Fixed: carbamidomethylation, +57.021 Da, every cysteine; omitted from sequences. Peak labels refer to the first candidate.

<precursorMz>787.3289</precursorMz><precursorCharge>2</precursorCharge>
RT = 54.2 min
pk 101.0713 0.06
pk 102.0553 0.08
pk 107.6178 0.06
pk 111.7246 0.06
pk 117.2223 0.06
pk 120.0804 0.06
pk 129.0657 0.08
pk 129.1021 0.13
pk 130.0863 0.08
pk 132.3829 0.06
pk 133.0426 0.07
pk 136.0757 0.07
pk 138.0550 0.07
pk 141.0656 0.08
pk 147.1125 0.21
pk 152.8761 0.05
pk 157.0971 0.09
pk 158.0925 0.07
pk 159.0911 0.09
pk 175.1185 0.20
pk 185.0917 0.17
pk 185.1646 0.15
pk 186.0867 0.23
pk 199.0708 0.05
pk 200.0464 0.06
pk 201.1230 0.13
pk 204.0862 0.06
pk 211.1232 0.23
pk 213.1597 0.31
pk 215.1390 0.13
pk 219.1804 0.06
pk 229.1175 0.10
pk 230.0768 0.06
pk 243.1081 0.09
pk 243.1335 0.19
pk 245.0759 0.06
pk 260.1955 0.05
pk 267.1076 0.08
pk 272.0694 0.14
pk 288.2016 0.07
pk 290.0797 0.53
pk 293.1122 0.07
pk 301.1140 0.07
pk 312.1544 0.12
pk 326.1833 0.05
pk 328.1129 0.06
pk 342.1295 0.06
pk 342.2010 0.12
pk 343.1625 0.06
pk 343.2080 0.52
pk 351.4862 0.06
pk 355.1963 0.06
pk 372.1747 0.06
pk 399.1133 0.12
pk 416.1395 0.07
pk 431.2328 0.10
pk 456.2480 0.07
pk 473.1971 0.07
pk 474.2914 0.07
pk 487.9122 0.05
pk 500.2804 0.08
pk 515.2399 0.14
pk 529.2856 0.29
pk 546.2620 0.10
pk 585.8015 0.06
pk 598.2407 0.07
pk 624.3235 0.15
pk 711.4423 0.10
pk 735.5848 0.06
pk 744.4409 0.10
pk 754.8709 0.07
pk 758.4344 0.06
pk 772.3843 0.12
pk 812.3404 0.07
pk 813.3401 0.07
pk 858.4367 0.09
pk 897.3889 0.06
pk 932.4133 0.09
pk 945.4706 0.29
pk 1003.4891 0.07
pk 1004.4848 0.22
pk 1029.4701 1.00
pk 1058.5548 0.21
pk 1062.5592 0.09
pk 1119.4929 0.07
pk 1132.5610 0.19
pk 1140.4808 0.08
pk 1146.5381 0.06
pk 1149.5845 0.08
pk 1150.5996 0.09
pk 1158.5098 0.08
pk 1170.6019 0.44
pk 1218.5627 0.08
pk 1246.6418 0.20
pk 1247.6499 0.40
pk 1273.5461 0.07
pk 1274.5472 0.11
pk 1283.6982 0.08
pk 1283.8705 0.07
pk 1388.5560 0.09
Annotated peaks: y1+ +R 175.1185; y3+ +PA 343.2080; y4+ +W 529.2856; y6+ +GW 772.3843; y7+ +C 932.4133; y8+ +P 1029.4701; y8++ 515.2399; y9+ +E 1158.5098; y10+ +D 1273.5461; y11+ +D 1388.5560; b2+ +AN 186.0867; b3+ +D 301.1140; b4+ +D 416.1395; y3-NH3+ 326.1833; b4-NH3+ 399.1133; a2+ 158.0925; int. DEP 342.1295; immonium E 102.0553; immonium C(cam) 133.0426; immonium W 159.0911
ID: ANDDEPCGWWPAR 99%
Modifications: only the fixed ones; Elemental formula: C68H92N20O22S; Calculated mass: 1572.6416 Da; Mass error: +1.1 ppm; Matched intensity: 28%; Bond coverage: 9 of 12; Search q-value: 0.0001; Measured neutral mass: 1572.643 Da

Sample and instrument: Species of origin: Actinia fragacea. Sample details: material: nematocysts; extract: SDT buffer protein extract, trypsin digest. Digestion was done with trypsin. Acquired on Q Exactive HF.